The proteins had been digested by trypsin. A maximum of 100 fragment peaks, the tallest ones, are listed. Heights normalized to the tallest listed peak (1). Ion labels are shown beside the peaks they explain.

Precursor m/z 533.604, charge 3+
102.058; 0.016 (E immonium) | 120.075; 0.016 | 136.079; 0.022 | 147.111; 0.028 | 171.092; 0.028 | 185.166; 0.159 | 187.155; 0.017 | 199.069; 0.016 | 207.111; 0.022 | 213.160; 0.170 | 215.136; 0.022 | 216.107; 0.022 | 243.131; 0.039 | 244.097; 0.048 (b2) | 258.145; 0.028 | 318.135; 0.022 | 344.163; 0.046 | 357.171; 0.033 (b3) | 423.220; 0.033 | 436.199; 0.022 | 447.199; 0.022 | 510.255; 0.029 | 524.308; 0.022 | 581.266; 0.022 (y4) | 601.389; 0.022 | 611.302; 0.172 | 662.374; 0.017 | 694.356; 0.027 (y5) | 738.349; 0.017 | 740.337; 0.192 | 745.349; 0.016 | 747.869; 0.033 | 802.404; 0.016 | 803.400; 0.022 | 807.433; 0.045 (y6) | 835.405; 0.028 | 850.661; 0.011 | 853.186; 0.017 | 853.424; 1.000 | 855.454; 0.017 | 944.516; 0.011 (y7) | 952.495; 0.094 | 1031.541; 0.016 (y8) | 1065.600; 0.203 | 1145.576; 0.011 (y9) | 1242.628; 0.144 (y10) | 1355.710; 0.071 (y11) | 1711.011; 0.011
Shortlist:
* NEIPNSHILDQYR: 90%
Modified residues: none; Theoretical neutral mass: 1597.7849 Da; Share of listed intensity explained: 14%; Bond coverage: 8 of 12; Stretches of unproven order: N1-E2, D10-R13
Likely co-fragmented peptide: IVLETSFEK [z=2] - y1 147.111, b2 213.160, y3 423.220, y4 510.255, y5 611.302, y7 853.424, y8 952.495